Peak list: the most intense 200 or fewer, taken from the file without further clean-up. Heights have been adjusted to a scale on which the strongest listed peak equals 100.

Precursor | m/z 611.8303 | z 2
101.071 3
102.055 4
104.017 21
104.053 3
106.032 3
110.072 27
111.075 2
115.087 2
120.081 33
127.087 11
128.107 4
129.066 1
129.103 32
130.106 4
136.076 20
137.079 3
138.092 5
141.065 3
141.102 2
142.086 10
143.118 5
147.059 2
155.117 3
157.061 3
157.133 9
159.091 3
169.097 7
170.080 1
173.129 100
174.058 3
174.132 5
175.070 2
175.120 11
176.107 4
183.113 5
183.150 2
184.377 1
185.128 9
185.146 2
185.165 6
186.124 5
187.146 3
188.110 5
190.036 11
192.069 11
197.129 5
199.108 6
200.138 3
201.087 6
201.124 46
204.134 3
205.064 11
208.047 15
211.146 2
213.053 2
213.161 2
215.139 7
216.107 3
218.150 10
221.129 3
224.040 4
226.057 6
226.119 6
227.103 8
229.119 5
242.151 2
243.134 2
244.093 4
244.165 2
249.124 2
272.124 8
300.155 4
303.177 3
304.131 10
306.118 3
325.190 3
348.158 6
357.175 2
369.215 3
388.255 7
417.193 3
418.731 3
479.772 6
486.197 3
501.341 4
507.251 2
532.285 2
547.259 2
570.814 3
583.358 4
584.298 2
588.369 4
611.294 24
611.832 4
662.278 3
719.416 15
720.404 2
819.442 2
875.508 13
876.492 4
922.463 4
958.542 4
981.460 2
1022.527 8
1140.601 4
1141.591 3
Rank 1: SIM[+15.9949]GVMSLGIAK
Match probability: 99%
PTMs: oxidation on M3 | Share of listed intensity explained: 38% | Bond coverage: 7 of 11 | Protein: Phosphocarrier protein HPr (ptsH, P08877) | Position in protein: 46-57 | Organism: Bacillus subtilis | Neutral mass: 1221.646 Da | Order not shown by the fragments: S1-I2, G4-V5, G9-I10, A11-K12
Fragment ions: 104.053: imm. M, 129.103: y(1)-H2O, 130.106: y(1)-H2O isotope, 173.129: a(2), 174.132: a(2) isotope, 183.113: b(2)-H2O, 200.138: y(2)-H2O, 201.124: b(2), 218.150: y(2), 242.151: internal GIA, 304.131: internal M[+15.9949]GV, 348.158: b(3), 388.255: y(4), 501.341: y(5), 588.369: y(6), 611.832: parent++, 719.416: y(7), 875.508: y(9), 958.542: y(10)-CH4SO, 1022.527: y(10)

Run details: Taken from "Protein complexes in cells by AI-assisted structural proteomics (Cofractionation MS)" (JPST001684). Sample source (organism): Bacillus subtilis subsp. subtilis str. 168. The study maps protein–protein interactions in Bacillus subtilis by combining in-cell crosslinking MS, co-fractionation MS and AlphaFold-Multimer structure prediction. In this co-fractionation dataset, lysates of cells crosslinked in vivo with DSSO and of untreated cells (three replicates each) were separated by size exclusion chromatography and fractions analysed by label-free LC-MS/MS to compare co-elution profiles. Sample conditions: strain: 168. Protein cleavage by trypsin. Instrument of acquisition: Q Exactive.